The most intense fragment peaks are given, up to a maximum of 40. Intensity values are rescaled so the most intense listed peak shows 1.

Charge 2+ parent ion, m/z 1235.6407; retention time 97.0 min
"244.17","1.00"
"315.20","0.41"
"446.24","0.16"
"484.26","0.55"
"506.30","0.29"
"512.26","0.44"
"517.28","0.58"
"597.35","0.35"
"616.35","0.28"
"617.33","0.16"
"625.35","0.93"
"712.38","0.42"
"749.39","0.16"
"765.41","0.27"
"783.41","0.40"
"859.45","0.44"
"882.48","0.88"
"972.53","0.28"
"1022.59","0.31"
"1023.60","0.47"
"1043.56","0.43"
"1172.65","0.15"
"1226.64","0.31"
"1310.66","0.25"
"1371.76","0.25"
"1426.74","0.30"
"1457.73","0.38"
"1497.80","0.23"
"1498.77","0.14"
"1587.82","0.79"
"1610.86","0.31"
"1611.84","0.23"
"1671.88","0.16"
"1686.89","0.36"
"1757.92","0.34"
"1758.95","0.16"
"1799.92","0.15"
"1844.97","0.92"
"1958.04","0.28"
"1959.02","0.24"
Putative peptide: LFNHLSAVSESIQALGWVAMAPK isolated at M+1
Estimated confidence: 0.90
PTMs: none
Molecular formula: C113H177N29O31S
Monoisotopic mass: 2468.2886 Da
Matched intensity: 78%
Backbone bonds with an ion: 14 of 22
From protein: Adenylyl cyclase-associated protein 1 (CAP1, Q01518)
Organism: Homo sapiens
Stretches of unproven order: L1-H4, S9-E10, S11-Q13, G16-W17, P22-K23
Fragment matches: 244.17 = y2, 315.20 = y3, 446.24 = y4, 517.28 = y5, 616.35 = y6, 859.45 = y8, 972.53 = y9, 1043.56 = y10, 1371.76 = y13, 1587.82 = y15, 1686.89 = y16, 1757.92 = y17, 1844.97 = y18, 1958.04 = y19, 512.26 = b4, 625.35 = b5, 712.38 = b6, 783.41 = b7, 882.48 = b8, 1426.74 = b13, 749.39 = b14++, 1610.86 = b15, 765.41 = b7-H2O, 484.26 = a4, 597.35 = a5, 1226.64 = p-NH3++

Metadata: Origin (species): Homo sapiens. Recorded for this sample: material: lung tissue; clinical group: adjacent non-malignant lung tissue; method: nanoLC-MS/MS, Q Exactive Plus, data-dependent, label-free. Digestion was done with trypsin. How were the ions fragmented? By HCD.